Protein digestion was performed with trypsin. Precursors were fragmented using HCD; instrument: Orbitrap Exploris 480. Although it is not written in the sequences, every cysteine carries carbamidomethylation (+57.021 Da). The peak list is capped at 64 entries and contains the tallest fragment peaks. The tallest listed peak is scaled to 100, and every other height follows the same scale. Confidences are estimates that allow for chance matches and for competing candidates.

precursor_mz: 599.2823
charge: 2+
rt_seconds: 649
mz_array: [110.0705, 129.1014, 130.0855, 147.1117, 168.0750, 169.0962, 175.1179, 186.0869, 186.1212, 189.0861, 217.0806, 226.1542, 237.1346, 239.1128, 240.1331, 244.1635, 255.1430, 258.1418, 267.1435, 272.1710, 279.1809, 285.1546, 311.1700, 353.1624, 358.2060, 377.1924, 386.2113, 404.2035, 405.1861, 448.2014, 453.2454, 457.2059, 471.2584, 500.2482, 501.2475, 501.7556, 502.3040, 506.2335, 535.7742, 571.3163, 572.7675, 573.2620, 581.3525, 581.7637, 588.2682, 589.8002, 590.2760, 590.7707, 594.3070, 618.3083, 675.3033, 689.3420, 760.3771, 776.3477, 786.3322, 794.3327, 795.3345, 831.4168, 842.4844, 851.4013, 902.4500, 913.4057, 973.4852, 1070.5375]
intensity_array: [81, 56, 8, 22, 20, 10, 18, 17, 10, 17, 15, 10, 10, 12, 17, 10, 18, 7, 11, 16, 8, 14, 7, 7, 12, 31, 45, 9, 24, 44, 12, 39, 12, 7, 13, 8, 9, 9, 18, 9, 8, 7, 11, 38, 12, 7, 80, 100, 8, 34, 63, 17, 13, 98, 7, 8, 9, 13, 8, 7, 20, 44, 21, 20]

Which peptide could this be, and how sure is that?
QGVHTSSDNPR
Certainty: 0.99

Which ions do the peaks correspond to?
110.0705: immonium H
168.0750: b2-H2O
175.1179: y1
186.0869: b2
189.0861: TS internal
237.1346: VH internal
239.1128: HT internal
255.1430: y2-NH3
267.1435: b3-H2O
272.1710: y2
285.1546: b3
386.2113: y3
404.2035: b4-H2O
405.1861: b4-NH3
448.2014: y8-H2O++
457.2059: y8++
501.2475: y4
506.2335: b5-NH3
588.2682: y5
590.2760: precursor-H2O++
590.7707: precursor-NH3++
675.3033: y6
776.3477: y7
794.3327: b8-H2O
795.3345: b8-NH3
913.4057: y8

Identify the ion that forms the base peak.
The m/z 590.7707 peak is precursor-NH3++, meaning the whole peptide after loss of ammonia.